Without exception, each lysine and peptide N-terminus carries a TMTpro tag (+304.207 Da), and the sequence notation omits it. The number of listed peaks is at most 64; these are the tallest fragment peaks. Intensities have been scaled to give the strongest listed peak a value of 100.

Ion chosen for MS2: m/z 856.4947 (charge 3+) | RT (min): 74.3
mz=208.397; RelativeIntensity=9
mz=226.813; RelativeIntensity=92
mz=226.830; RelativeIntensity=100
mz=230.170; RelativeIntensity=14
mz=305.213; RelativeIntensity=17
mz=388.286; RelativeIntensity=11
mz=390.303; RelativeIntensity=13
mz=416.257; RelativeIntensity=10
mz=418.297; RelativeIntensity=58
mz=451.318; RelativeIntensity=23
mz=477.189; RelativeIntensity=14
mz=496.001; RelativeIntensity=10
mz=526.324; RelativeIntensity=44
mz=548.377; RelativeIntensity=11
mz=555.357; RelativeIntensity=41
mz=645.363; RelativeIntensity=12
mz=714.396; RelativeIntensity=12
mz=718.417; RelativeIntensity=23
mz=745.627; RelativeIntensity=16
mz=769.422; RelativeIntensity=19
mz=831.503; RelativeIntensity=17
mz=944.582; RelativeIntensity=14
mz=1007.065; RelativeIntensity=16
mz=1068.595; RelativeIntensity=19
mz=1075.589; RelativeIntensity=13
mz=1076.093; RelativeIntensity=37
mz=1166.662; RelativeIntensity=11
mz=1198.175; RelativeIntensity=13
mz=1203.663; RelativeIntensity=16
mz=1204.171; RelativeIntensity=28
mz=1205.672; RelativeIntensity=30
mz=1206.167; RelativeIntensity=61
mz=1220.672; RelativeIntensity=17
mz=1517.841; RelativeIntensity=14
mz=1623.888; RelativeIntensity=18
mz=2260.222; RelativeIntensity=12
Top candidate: LHYLLSQELDTETIRK
Reliability: 0.99
Next best: none close
Precursor mass error: +0.3 ppm
Matched intensity: 36%
Backbone bonds with an ion: 8 of 15
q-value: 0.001
Peak annotations:
m/z 451.32: y1+
m/z 526.32: y6++
m/z 1166.66: y7+
m/z 1623.89: y11+
m/z 1007.07: y14++
m/z 1075.59: y15++
m/z 418.30: b1+
m/z 555.36: b2+
m/z 718.42: b3+
m/z 831.50: b4+
m/z 416.26: b4++
m/z 944.58: b5+
m/z 390.30: a1+
m/z 305.21: intact tag

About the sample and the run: Digestion enzyme: trypsin. Instrument = Orbitrap Fusion Lumos.